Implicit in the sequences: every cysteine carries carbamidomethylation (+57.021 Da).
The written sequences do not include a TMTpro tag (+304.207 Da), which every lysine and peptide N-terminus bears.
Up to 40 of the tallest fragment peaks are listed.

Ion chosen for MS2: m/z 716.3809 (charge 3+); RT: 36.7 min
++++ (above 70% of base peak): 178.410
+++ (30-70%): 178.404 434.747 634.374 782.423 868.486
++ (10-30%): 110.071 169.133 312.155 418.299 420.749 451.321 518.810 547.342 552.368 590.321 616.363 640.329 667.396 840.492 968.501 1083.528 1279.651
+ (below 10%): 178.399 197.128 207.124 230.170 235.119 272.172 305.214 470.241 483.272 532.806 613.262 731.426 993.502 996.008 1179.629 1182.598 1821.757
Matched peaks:
634.374,b(3)+
868.486,b(5)+
782.423,y(4)+
434.747,b(5)++
590.321,b(8)++
667.396,y(3)+
312.155,int(PVD)
552.368,y(2)+
968.501,y(5)+
1083.528,y(6)+
547.342,b(2)+
616.363,b(3)-H2O+
169.133,int(PV-CO)
840.492,a(5)+
1279.651,y(8)+
418.299,b(1)+
451.321,y(1)+
110.071,imm(H)
640.329,y(8)++
731.426,b(4)+
197.128,int(PV)
235.119,int(PH)
1182.598,y(7)+
483.272,b(6)++
532.806,b(7)++
1179.629,b(8)+
613.262,int(PVDWN(deam))
305.214,intact tag
207.124,int(PH-CO)
Candidates, best first: {"IESPHPVDWN(deam)DTK": "99%"}
Chemical formula: C84[13C]14H149N19[15N]4O30
Calculated monoisotopic mass: 2146.1192 Da
Explained intensity: 67%
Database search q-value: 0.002
Protein match: ATP-dependent DNA/RNA helicase DHX36 (DHX36, Q9H2U1)
Residues: 961-973
Precursor neutral mass: 2146.121 Da
Residues the ladder does not order: none

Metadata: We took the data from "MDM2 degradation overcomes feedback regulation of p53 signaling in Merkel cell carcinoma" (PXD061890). Species: Homo sapiens. The sample was digested using trypsin. Instrument: Orbitrap Fusion Lumos, HCD.